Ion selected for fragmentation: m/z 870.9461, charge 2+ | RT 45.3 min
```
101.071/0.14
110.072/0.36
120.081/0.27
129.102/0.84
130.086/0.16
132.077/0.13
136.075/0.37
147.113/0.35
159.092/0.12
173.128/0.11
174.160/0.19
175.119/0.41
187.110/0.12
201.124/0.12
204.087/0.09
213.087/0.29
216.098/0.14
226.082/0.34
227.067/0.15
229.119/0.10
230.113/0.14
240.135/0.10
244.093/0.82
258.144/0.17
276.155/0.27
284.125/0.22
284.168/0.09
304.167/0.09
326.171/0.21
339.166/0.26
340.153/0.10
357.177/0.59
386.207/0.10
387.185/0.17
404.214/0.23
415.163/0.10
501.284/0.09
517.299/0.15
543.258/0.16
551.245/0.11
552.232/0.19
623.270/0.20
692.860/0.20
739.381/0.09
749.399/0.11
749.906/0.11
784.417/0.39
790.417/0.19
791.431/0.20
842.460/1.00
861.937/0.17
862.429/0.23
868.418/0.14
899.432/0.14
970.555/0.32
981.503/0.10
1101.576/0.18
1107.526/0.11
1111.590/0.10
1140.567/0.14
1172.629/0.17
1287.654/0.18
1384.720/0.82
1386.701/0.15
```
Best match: QDLPDAMKPVEIQEK
Conf.: 99%
Close rivals: -
Precursor error: +0.7 ppm
Observed mass: 1739.878 Da
Assigned peaks:
```
101.071/0.14 "a1"
110.072/0.36 "?"
120.081/0.27 "?"
129.102/0.84 "y1-H2O"
130.086/0.16 "y1-NH3"
132.077/0.13 "?"
136.075/0.37 "?"
147.113/0.35 "y1"
159.092/0.12 "?"
173.128/0.11 "?"
174.160/0.19 "?"
175.119/0.41 "?"
187.110/0.12 "?"
201.124/0.12 "DL-CO internal"
204.087/0.09 "?"
213.087/0.29 "PD internal"
216.098/0.14 "a2"
226.082/0.34 "b2-H2O"
227.067/0.15 "b2-NH3"
229.119/0.10 "DL internal"
230.113/0.14 "?"
240.135/0.10 "?"
244.093/0.82 "b2"
258.144/0.17 "y2-H2O"
276.155/0.27 "y2"
284.125/0.22 "PDA internal"
284.168/0.09 "?"
304.167/0.09 "?"
326.171/0.21 "DLP internal"
339.166/0.26 "b3-H2O"
340.153/0.10 "b3-NH3"
357.177/0.59 "b3"
386.207/0.10 "y3-H2O"
387.185/0.17 "y3-NH3"
404.214/0.23 "y3"
415.163/0.10 "PDAM internal"
501.284/0.09 "?"
517.299/0.15 "y4"
543.258/0.16 "PDAMK internal"
551.245/0.11 "b5-H2O"
552.232/0.19 "b5-NH3"
623.270/0.20 "b6-NH3"
692.860/0.20 "y12^2+"
739.381/0.09 "?"
749.399/0.11 "y13^2+"
749.906/0.11 "y13^2+ isotope"
784.417/0.39 "?"
790.417/0.19 "?"
791.431/0.20 "?"
842.460/1.00 "y7"
861.937/0.17 "p-H2O^2+"
862.429/0.23 "p-NH3^2+"
868.418/0.14 "?"
899.432/0.14 "b8"
970.555/0.32 "y8"
981.503/0.10 "?"
1101.576/0.18 "?"
1107.526/0.11 "?"
1111.590/0.10 "?"
1140.567/0.14 "?"
1172.629/0.17 "y10"
1287.654/0.18 "y11"
1384.720/0.82 "y12"
1386.701/0.15 "?"
```

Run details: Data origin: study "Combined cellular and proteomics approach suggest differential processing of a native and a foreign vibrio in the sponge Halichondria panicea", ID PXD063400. Experimental condition: organism: Halichondria panicea; material: dissociated sponge cells. Enzyme: trypsin. Measured on Q Exactive Plus (HCD).